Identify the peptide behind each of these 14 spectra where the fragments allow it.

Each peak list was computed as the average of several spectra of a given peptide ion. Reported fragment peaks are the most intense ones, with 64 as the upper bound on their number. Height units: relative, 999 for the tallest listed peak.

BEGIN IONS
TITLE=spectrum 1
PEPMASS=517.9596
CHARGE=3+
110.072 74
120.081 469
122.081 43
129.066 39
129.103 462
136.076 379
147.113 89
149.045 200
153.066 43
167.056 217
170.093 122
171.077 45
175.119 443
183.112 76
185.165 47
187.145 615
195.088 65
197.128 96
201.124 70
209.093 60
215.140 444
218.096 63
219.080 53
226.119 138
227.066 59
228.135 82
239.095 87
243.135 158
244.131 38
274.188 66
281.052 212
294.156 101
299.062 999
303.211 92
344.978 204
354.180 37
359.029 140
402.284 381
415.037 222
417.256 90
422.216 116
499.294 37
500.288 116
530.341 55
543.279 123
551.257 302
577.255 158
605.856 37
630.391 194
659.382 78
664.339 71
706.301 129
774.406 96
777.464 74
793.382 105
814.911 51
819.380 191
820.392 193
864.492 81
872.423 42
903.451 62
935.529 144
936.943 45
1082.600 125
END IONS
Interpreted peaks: 175.119: y1 +R, 274.188: y2 +V, 402.284: y3 +K, 630.391: y5 +ID, 777.464: y6 +F, 864.492: y7 +S, 935.529: y8 +A, 1082.600: y9 +F, 605.856: y10^2 +K, 228.135: b2 +LN, 499.294: y4-H2O, 500.288: y4-NH3, 120.081: Imm-F
ID: LNNKFASFIDKVR (0.99)

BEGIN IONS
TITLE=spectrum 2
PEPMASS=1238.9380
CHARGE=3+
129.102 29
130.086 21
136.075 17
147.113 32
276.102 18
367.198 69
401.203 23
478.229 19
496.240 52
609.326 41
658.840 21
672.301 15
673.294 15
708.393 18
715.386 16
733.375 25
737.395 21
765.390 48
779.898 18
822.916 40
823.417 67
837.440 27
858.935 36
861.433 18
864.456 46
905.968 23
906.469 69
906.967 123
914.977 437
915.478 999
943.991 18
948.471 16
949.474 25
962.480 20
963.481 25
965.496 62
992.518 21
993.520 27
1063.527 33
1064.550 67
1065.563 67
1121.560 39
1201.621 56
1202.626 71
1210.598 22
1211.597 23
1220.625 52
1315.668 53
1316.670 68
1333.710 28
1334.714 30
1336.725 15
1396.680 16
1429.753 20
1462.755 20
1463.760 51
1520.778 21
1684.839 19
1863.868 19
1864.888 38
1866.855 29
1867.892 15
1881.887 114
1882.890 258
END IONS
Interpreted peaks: 147.113: y1 +K, 733.375: y6, 861.433: y7 +Q, 962.480: y8 +T, 1063.527: y9 +T, 1210.598: y10 +F, 1396.680: y11 +W, 1881.887: y15, 129.102: y1-H2O, 130.086: y1-NH3, 1863.868: y15-H2O, 136.075: Imm-Y, 1211.597: y10 isotope, 1864.888: y15-H2O isotope
ID: ETRSQYEALVETNRREVEQWFTTQTEELNK (0.90)
Protein match: Keratin, type I cuticular Ha1 (KRT31, Q15323)
Position in protein: 227-256

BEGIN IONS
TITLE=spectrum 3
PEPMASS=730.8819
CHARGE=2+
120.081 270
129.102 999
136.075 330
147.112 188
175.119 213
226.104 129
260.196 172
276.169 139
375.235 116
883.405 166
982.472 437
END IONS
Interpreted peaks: 147.112: y1 +K, 260.196: y2 +L, 375.235: y3 +D, 883.405: y7, 982.472: y8 +V, 129.102: y1-H2O, 120.081: Imm-F
ID: PPQRVMFTEDLK (0.90)
Protein match: Cathepsin B (CTSB, P07858)
Position in protein: 68-79

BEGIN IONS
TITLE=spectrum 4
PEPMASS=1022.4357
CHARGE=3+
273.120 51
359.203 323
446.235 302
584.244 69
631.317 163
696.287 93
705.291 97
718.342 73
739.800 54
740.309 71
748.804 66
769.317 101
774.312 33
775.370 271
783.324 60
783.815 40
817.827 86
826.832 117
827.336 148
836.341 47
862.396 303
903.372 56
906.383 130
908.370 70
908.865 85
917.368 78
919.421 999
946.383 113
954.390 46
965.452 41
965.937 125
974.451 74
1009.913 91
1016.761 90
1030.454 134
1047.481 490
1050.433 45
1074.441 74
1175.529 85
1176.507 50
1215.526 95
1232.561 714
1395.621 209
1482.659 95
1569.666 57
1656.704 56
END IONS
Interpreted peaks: 359.203: y3 +PSR, 446.235: y4 +S, 631.317: y6 +GQ, 718.342: y7 +S, 775.370: y8 +G, 862.396: y9 +S, 919.421: y10 +G, 1047.481: y11 +Q, 1175.529: y12 +Q, 1232.561: y13 +G, 1395.621: y14 +Y, 1482.659: y15 +S, 1569.666: y16 +S, 1656.704: y17 +S, 273.120: b3 +GQS, 584.244: b6 +SSH, 769.317: b8 +GQ, 906.383: b9 +H, 1050.433: b11 +GS, 705.291: b15^2, 748.804: b16^2 +S, 917.368: b19^2 +SSY, 1009.913: b21^2 +GQ, 1030.454: y11-NH3, 1215.526: y13-NH3, 946.383: b10-NH3, 696.287: b15-H2O^2, 739.800: b16-H2O^2, 783.324: b17-H2O^2, 783.815: b17-NH3^2, 826.832: b18-H2O^2, 827.336: b18-NH3^2, 908.370: b19-H2O^2, 908.865: b19-NH3^2, 1016.761: precursor-NH3^3, 740.309: b16-H2O^2 isotope
ID: GQSSSHGQHGSGSSQSSSYGQQGSGSGQSPSR (0.99)
Protein match: Hornerin (HRNR, Q86YZ3)

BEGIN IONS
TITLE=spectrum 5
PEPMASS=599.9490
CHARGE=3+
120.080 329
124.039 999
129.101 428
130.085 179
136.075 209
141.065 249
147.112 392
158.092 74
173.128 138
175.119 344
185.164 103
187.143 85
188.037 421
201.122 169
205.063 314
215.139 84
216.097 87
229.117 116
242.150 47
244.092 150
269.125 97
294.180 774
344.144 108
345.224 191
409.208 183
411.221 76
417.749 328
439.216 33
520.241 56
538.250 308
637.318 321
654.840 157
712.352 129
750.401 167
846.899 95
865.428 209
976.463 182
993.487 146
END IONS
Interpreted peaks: 147.112: y1 +K, 294.180: y2 +F, 409.208: y3 +D, 538.250: y4 +E, 637.318: y5 +V, 750.401: y6 +L, 865.428: y7 +D, 993.487: y8 +Q, 129.101: y1-H2O, 130.085: y1-NH3, 520.241: y4-H2O, 976.463: y8-NH3, 344.144: internal VED, 120.080: Imm-F
ID: DSELRGM[Oxidation]QDLVEDFK (0.99)
Protein match: Keratin, type II cytoskeletal 6A (KRT6A, P02538)
Position in protein: 236-250

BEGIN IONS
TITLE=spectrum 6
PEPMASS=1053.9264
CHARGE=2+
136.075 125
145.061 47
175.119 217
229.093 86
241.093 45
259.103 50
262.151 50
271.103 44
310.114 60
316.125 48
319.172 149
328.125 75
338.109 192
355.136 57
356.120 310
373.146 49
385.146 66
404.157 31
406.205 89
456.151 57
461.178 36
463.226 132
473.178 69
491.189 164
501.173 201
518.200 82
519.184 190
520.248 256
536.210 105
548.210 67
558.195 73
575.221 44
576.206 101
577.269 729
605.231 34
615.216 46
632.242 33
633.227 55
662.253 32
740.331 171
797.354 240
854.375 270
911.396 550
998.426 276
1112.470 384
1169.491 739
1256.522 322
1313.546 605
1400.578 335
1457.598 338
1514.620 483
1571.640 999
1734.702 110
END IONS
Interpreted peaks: 175.119: y1 +R, 262.151: y2 +S, 319.172: y3 +G, 406.205: y4 +S, 463.226: y5 +G, 520.248: y6 +G, 577.269: y7 +G, 740.331: y8 +Y, 797.354: y9 +G, 854.375: y10 +G, 911.396: y11 +G, 998.426: y12 +S, 1112.470: y14 +GG, 1169.491: y15 +G, 1256.522: y16 +S, 1313.546: y17 +G, 1400.578: y18 +S, 1457.598: y19 +G, 1514.620: y20 +G, 1571.640: y21 +G, 1734.702: y22 +Y, 145.061: b2 +GS, 259.103: b4 +GG, 373.146: b5 +N, 536.210: b6 +Y, 241.093: b4-H2O, 355.136: b5-H2O, 356.120: b5-NH3, 518.200: b6-H2O, 519.184: b6-NH3, 575.221: b7-H2O, 576.206: b7-NH3, 632.242: b8-H2O, 633.227: b8-NH3, 229.093: internal GGN, 316.125: internal SGGN, 136.075: Imm-Y
ID: GSGGNYGGGSGSGGGSGGGYGGGSGSR (0.99)
Protein match: Keratin, type I cytoskeletal 9 (KRT9, P35527)
Position in protein: 553-579

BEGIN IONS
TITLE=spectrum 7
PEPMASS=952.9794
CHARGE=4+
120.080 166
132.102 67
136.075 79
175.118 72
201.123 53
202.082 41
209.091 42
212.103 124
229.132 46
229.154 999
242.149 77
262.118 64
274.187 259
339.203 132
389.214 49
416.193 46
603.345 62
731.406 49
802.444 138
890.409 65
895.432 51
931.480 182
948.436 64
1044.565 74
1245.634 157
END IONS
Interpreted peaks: 175.118: y1 +R, 274.187: y2 +V, 389.214: y3 +D, 603.345: y5 +IT, 731.406: y6 +Q, 931.480: y8 +EA, 1044.565: y9 +L, 1245.634: y11 +SN, 136.075: Imm-Y
ID: KSLEDTKNRYC[Carbamidomethyl]GQLQMIQEQISNLEAQITDVR (0.90)
Protein match: Keratin, type I cytoskeletal 9 (KRT9, P35527)
Position in protein: 396-427

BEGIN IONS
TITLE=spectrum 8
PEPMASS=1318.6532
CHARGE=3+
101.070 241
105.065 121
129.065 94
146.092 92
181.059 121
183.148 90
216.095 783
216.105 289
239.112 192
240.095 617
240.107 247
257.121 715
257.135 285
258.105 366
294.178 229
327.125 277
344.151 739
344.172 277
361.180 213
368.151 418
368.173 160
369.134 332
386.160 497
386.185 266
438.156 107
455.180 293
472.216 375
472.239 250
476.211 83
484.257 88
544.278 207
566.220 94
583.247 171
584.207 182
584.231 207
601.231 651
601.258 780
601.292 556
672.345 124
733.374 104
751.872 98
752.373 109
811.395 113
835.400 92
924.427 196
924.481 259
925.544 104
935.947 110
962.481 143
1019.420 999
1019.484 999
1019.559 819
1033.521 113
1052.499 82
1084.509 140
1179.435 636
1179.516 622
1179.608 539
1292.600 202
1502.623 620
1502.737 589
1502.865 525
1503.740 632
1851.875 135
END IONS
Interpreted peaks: 294.178: y2 +FK, 544.278: y4 +SY, 835.400: y6 +YQ, 1019.484: y8 +PS, 1179.516: y9 +C[Carbamidomethyl], 1292.600: y10 +L, 1502.737: y12 +PL, 751.872: y12^2, 935.947: y15-NH3^2, 1052.499: b9-H2O, 101.070: Imm-Q, 752.373: y12^2 isotope, 1503.740: y12 isotope
ID: LERDNAELENLIRERSQQQEPLLC[Carbamidomethyl]PSYQSYFK (0.90)

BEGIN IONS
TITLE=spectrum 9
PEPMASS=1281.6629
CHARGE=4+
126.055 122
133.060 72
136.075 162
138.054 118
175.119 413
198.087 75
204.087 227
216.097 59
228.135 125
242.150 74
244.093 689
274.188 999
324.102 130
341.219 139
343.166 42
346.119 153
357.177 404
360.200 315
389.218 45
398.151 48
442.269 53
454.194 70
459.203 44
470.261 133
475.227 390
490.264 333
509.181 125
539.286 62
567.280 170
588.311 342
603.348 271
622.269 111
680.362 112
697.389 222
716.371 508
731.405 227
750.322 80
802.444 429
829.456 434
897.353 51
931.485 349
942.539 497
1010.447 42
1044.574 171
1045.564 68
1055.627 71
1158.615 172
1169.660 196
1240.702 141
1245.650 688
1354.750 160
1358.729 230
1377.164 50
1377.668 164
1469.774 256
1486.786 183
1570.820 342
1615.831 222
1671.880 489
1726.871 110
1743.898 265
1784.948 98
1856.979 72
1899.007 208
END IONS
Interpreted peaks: 175.119: y1 +R, 360.200: y3 +NA, 475.227: y4 +D, 588.311: y5 +I, 716.371: y6 +Q, 829.456: y7 +L, 942.539: y8 +L, 1055.627: y9 +I, 1169.660: y10 +N, 1240.702: y11 +A, 1354.750: y12 +N, 1469.774: y13 +D, 341.219: internal NIL, 343.166: internal IDN, 357.177: internal QID, 470.261: internal LQID, 136.075: Imm-Y
ID: YQRQAPGPARDYSQYYRTIEELQNKILTATVDNANILLQIDNAR (0.90)
Protein match: Keratin, type I cytoskeletal 17 (KRT17, Q04695)
Position in protein: 120-163

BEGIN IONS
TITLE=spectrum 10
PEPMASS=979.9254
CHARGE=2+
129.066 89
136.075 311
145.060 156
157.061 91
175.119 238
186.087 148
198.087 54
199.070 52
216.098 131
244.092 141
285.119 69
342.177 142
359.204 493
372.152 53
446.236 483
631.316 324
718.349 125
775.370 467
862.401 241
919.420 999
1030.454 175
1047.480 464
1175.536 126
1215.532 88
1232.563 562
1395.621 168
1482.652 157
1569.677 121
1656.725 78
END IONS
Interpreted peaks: 175.119: y1 +R, 359.204: y3 +PS, 446.236: y4 +S, 631.316: y6 +GQ, 718.349: y7 +S, 775.370: y8 +G, 862.401: y9 +S, 919.420: y10 +G, 1047.480: y11 +Q, 1175.536: y12 +Q, 1232.563: y13 +G, 1395.621: y14 +Y, 1482.652: y15 +S, 1569.677: y16 +S, 1656.725: y17 +S, 342.177: y3-NH3, 1030.454: y11-NH3, 1215.532: y13-NH3, 157.061: b2-H2O, 285.119: b3-H2O, 372.152: b4-H2O, 145.060: internal GS, 186.087: internal GQ, 198.087: internal SQ-H2O, 216.098: internal SQ, 136.075: Imm-Y
ID: SSQSSSYGQQGSGSGQSPSR (0.99)
Protein match: Hornerin (HRNR, Q86YZ3)

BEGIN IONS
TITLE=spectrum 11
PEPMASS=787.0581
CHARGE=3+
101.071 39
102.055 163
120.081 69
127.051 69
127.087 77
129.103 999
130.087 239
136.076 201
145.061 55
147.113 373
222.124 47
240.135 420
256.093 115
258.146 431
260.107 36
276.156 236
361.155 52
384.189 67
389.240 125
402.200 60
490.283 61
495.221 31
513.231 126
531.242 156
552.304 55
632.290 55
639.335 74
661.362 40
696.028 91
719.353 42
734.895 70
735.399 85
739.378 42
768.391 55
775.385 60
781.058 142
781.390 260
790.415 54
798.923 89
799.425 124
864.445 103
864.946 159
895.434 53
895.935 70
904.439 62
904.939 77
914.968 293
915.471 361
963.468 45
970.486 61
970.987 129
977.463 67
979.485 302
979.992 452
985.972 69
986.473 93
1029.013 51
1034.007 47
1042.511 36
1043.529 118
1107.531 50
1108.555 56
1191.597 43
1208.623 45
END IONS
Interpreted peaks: 147.113: y1 +K, 276.156: y2 +E, 389.240: y3 +L, 552.304: y4 +Y, 639.335: y5 +S, 490.283: y8^2 +RLA, 1208.623: y10 +ND, 661.362: y11^2 +L, 734.895: y12^2 +F, 798.923: y13^2 +Q, 864.445: y14^2 +M, 914.968: y15^2 +T, 979.485: y16^2 +E, 1043.529: y17^2 +K, 696.028: y17^3, 145.061: b2 +GS, 402.200: b4 +EK, 531.242: b5 +E, 632.290: b6 +T, 904.439: b16^2, 985.972: b17^2 +Y, 1042.511: b18^2 +L, 129.103: y1-H2O, 130.087: y1-NH3, 258.146: y2-H2O, 1191.597: y10-NH3, 790.415: y13-NH3^2, 970.486: y16-H2O^2, 127.051: b2-H2O, 256.093: b3-H2O, 384.189: b4-H2O, 513.231: b5-H2O, 895.434: b16-H2O^2, 977.463: b17-NH3^2, 1034.007: b18-NH3^2, 781.058: precursor-H2O^3, 781.390: precursor-NH3^3, 260.107: internal MQ, 361.155: internal TMQ, 101.071: Imm-Q, 102.055: Imm-E, 120.081: Imm-F, 136.076: Imm-Y, 735.399: y12^2 isotope, 799.425: y13^2 isotope, 864.946: y14^2 isotope, 895.935: b16-H2O^2 isotope, 904.939: b16^2 isotope, 915.471: y15^2 isotope, 970.987: y16-H2O^2 isotope, 979.992: y16^2 isotope, 986.473: b17^2 isotope
ID: GSEKETMQFLNDRLASYLEK (0.99)

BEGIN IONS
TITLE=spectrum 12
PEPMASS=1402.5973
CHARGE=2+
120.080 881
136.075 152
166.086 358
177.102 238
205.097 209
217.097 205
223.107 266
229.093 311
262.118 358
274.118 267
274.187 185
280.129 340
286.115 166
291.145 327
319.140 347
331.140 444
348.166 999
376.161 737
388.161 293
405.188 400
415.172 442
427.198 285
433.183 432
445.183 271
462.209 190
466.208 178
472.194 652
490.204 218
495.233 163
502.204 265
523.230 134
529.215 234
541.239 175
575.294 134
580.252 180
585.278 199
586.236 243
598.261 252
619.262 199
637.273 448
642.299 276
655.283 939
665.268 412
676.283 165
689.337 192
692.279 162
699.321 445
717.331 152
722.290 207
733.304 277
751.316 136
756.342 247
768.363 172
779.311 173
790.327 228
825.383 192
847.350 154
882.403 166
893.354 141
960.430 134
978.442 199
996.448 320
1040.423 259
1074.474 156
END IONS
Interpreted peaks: 166.086: y1 +F, 223.107: y2 +G, 280.129: y3 +G, 427.198: y4 +F, 541.239: y6 +GG, 598.261: y7 +G, 655.283: y8 +G, 768.363: y9 +I, 825.383: y10 +G, 882.403: y11 +G, 996.448: y13 +GG, 205.097: y2-H2O, 262.118: y3-H2O, 331.140: b4-H2O, 388.161: b5-H2O, 445.183: b6-H2O, 502.204: b7-H2O, 665.268: b8-H2O, 722.290: b9-H2O, 779.311: b10-H2O, 893.354: b12-H2O, 1040.423: b13-H2O, 229.093: internal GGGG, 319.140: internal GFGG, 120.080: Imm-F, 136.075: Imm-Y
ID: GSGFGGGYGGGGFGGGGFGGGGFGGGGIGGGGFGGF (0.90)
Protein match: Keratin, type II cytoskeletal 1 (KRT1, P04264)
Position in protein: 87-122

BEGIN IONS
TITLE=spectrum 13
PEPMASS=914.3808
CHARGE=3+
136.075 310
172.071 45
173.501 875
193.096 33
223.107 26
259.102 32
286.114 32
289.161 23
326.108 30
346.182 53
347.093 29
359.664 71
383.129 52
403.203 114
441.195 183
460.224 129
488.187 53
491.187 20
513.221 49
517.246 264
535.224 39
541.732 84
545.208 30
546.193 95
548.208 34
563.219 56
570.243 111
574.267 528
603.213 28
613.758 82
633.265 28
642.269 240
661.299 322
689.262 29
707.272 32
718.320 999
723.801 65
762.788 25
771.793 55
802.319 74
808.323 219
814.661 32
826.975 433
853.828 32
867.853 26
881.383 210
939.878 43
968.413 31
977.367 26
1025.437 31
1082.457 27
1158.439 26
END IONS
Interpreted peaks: 289.161: y3 +GGR, 346.182: y4 +G, 403.203: y5 +G, 460.224: y6 +G, 517.246: y7 +G, 574.267: y8 +G, 661.299: y9 +S, 718.320: y10 +G, 359.664: y10^2, 881.383: y11 +Y, 441.195: y11^2, 968.413: y12 +S, 1025.437: y13 +G, 513.221: y13^2, 1082.457: y14 +G, 541.732: y14^2, 570.243: y15^2 +G, 613.758: y16^2 +S, 642.269: y17^2 +G, 723.801: y18^2 +Y, 867.853: y22^2, 939.878: y24^2 +GS, 633.265: y17-H2O^2, 802.319: y20-NH3^2, 172.071: internal GGG, 259.102: internal GSGG, 136.075: Imm-Y
ID: GGSRGGGGGGYGSGGSSYGSGGGSYGSGGGGGGGR (0.99)
Protein match: Keratin, type II cytoskeletal 1 (KRT1, P04264)
Position in protein: 515-549

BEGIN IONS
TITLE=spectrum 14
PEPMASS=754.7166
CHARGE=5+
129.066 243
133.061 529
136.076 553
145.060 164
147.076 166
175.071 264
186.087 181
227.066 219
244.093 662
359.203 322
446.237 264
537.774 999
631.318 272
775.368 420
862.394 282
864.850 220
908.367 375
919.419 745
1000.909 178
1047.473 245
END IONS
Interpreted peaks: 359.203: y3 +PSR, 446.237: y4 +S, 631.318: y6 +GQ, 775.368: y8 +GS, 862.394: y9 +S, 919.419: y10 +G, 1047.473: y11 +Q, 244.093: b2 +DQ, 908.367: b28^3, 227.066: b2-NH3, 145.060: internal GS, 147.076: internal SS-CO, 175.071: internal SS, 186.087: internal GQ, 136.076: Imm-Y
ID: DQEGSSTGQSSSHGQHGSGSSQSSSYGQQGSGSGQSPSR (0.60)

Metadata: The sample derives from Homo sapiens. Peptides were fragmented with HCD.